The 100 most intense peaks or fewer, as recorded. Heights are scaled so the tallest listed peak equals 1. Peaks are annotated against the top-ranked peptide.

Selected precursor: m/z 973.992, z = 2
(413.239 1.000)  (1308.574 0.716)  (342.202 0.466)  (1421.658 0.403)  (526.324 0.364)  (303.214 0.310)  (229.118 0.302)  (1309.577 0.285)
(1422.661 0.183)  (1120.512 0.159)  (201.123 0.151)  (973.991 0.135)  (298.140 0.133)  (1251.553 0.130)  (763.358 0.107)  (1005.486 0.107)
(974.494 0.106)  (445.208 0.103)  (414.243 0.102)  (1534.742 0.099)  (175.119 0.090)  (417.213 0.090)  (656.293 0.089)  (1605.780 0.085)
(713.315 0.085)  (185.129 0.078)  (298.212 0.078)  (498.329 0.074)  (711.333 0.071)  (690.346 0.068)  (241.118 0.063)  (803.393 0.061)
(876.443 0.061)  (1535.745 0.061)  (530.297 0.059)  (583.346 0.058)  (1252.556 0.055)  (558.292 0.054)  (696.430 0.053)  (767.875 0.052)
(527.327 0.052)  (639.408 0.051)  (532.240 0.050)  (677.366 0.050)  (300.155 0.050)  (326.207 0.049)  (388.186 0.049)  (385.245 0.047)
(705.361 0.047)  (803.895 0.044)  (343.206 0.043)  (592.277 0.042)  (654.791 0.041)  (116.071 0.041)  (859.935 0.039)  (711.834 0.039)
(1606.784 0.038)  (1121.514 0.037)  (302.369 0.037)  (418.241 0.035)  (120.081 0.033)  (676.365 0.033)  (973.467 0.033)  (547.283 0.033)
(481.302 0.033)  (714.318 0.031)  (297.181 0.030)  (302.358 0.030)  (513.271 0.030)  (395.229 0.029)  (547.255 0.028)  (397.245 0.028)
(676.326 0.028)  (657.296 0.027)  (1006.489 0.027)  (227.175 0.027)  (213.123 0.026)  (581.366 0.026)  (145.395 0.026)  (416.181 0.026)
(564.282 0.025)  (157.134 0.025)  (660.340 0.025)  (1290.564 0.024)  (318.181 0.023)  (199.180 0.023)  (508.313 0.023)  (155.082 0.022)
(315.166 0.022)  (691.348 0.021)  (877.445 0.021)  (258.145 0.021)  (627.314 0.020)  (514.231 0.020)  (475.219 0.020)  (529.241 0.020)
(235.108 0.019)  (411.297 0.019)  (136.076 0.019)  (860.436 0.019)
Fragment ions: 157.13 IA-CO internal | 175.12 y1+ | 185.13 IA internal | 199.18 II-CO internal | 201.12 a2+ | 227.18 II internal | 229.12 b2+ | 298.21 IIA internal | 303.21 y2+ | 342.20 b3+ | 343.21 b3+ isotope | 385.25 a4+ | 395.23 b4-H2O+ | 411.30 IIAI internal | 413.24 b4+ | 414.24 b4+ isotope | 418.24 y3+ | 498.33 a5+ | 508.31 b5-H2O+ | 526.32 b5+ | 527.33 b5+ isotope | 547.28 y4+ | 639.41 b6+ | 654.79 y11++ | 676.33 y5+ | 696.43 b7+ | 711.33 y12++ | 711.83 y12++ isotope | 763.36 y6+ | 767.88 y13++ | 803.39 y14++ | 803.90 y14++ isotope | 859.94 y15++ | 860.44 y15++ isotope | 876.44 y7+ | 877.45 y7+ isotope | 973.99 p++ | 974.49 p++ isotope | 1005.49 y8+ | 1006.49 y8+ isotope | 1120.51 y9+ | 1121.51 y9+ isotope | 1251.55 y10+ | 1252.56 y10+ isotope | 1290.56 y11-H2O+ | 1308.57 y11+ | 1309.58 y11+ isotope | 1421.66 y12+ | 1422.66 y12+ isotope | 1534.74 y13+ | 1535.75 y13+ isotope | 1605.78 y14+ | 1606.78 y14+ isotope
Possible identities: {"DIIAILGMDELSEEDKR": "99%"}
Formula: C82H139N21O31S
Share of listed intensity explained: 78%
Bond coverage: 15 of 16
Protein: ATP synthase subunit beta (atpD, Q5ZRA1)
Precursor neutral mass: 1945.969 Da
Order not shown by the fragments: D1-I2

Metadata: The sample derives from Legionella pneumophila. Protein digestion was performed with trypsin. The instrument in this experiment was Q Exactive; ions were fragmented by HCD.